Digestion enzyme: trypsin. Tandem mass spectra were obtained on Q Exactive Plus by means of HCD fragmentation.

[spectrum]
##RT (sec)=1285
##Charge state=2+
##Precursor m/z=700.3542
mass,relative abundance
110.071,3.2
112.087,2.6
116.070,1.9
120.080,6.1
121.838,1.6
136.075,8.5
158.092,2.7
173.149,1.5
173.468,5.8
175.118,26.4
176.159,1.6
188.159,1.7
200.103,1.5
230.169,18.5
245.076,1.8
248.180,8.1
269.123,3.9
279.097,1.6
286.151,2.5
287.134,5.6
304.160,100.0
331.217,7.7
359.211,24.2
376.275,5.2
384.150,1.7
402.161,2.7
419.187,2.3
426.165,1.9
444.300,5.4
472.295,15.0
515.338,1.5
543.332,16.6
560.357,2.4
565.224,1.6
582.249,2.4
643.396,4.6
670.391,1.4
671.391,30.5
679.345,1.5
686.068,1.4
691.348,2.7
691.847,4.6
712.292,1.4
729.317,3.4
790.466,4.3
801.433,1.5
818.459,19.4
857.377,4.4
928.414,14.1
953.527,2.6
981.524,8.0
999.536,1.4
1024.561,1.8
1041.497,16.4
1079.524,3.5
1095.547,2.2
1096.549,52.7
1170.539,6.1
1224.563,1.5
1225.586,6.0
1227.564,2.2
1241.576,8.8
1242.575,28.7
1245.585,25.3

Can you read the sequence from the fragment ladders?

The 2+ precursor at m/z 700.3542 corresponds to a neutral mass of 1398.694 Da.

For the y series, read from the C-terminus and start from water plus a proton (19.018):
y1 175.118: +156.100 = R
y2 304.160: +129.042 = E
y3 419.187: +115.027 = D
y4 582.249: +163.062 = Y
y5 729.317: +147.068 = F
y6 857.377: +128.060 = Q
y7 928.414: +71.037 = A
y8 1041.497: +113.083 = L/I
Final y -> MH+: 358.20 = E with the terminal +229.16

b ions: N-terminus first, starting mass one proton (1.007):
b1 359.211: +358.204 = E with the terminal +229.16
b2 472.295: +113.084 = L/I
b3 543.332: +71.037 = A
b4 671.391: +128.059 = Q
b5 818.459: +147.068 = F
b6 981.524: +163.065 = Y
b7 1096.549: +115.025 = D
b8 1225.586: +129.037 = E
Taking water and the last b ion from MH+ leaves 156.10 = R

This spectrum was matched to (+229.16)-EIAQFYDER, which has a computed mass of 1398.698 Da. The masses do not tell L from I, so that choice is not read from the ladders.

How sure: 0.99
Explained peaks:
- imm. R-NH3, 112.087
- imm. F, 120.080
- imm. Y, 136.075
- y1-NH3, 158.092
- y1, 175.118
- int. AQ, 200.103
- intact tag, 230.169
- int. DE, 245.076
- int. YD, 279.097
- y2-H2O, 286.151
- y2-NH3, 287.134
- y2, 304.160
- a1, 331.217
- b1, 359.211
- y3-NH3, 402.161
- y3, 419.187
- int. FYD, 426.165
- a2, 444.300
- b2, 472.295
- a3, 515.338
- b3, 543.332
- y4-NH3, 565.224
- y4, 582.249
- a4, 643.396
- b4, 671.391
- precursor-H2O(2+), 691.348
- precursor-NH3(2+), 691.847
- y5-NH3, 712.292
- y5, 729.317
- a5, 790.466
- b5-NH3, 801.433
- b5, 818.459
- y6, 857.377
- y7, 928.414
- a6, 953.527
- b6, 981.524
- y8, 1041.497
- b7-NH3, 1079.524
- b7, 1096.549
- b8, 1225.586